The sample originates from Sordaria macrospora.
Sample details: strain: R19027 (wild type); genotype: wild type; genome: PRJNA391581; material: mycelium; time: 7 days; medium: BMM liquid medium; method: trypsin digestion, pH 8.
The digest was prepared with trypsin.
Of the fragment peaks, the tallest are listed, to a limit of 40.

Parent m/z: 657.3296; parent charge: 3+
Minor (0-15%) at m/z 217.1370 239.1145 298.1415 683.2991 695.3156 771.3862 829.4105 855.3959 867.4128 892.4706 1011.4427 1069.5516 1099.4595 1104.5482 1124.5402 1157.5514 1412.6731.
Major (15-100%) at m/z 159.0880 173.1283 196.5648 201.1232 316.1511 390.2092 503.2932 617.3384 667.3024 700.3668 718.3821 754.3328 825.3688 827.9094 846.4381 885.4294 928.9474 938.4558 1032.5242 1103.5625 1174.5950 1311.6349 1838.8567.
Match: ISDLETHAAWQTNINTR
Chance of being right: 0.99
PTMs: none; Chemical formula: C84H132N26O29; Calculated mass: 1968.9654 Da; Mass error: +0.8 ppm; Bonds covered: 13 of 16; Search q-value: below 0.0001; Observed mass: 1968.967 Da; Residues whose order the peaks leave open: E5-T6, N15-R17
Ions assigned:
390.21,y3
503.29,y4
617.34,y5
718.38,y6
846.44,y7
1032.52,y8
1103.56,y9
1174.60,y10
1311.63,y11
771.39,y13(2+)
827.91,y14(2+)
885.43,y15(2+)
928.95,y16(2+)
201.12,b2
316.15,b3
867.41,b8
938.46,b9
1124.54,b10
700.37,y6-18
829.41,y7-17
1157.55,y10-17
1838.86,y16-18
298.14,b3-18
173.13,a2
239.11,internal TH